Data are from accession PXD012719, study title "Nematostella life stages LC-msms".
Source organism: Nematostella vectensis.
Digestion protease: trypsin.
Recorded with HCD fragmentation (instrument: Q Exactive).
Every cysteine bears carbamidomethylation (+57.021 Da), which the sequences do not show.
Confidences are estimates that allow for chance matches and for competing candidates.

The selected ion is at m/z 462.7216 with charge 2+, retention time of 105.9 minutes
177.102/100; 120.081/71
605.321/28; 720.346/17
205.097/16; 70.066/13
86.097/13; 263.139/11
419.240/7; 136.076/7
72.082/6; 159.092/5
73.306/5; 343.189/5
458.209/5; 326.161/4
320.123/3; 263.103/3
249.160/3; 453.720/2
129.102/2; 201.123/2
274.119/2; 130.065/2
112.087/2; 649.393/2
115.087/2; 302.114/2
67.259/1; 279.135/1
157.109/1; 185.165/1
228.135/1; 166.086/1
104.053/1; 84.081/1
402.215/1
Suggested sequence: GFDWRPF (98%)
Mods: none
Elemental formula: C46H57N11O10
Monoisotopic mass: 923.4290 Da
Mass error: -0.4 ppm
Intensity explained: 82%
Cleavages seen: 5 of 6
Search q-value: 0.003
Protein match: Nicotinamide N-methyltransferase (NEMVEDRAFT_v1g209258, A7SAG4)
Observed mass: 923.429 Da
Specificity: one end was not made by the enzyme
Order taken from the database: G1-F2
Fragment ions: y1 (166.086), y2 (263.139), y3 (419.240), y4 (605.321), y5 (720.346), b2 (205.097), b3 (320.123), y3-NH3 (402.215), b3-H2O (302.114), a2 (177.102), parent-H2O++ (453.720), int(FD) (263.103), int(WR) (343.189), imm. P (70.066), imm. R-NH3 (112.087), imm. F (120.081), imm. W (159.092)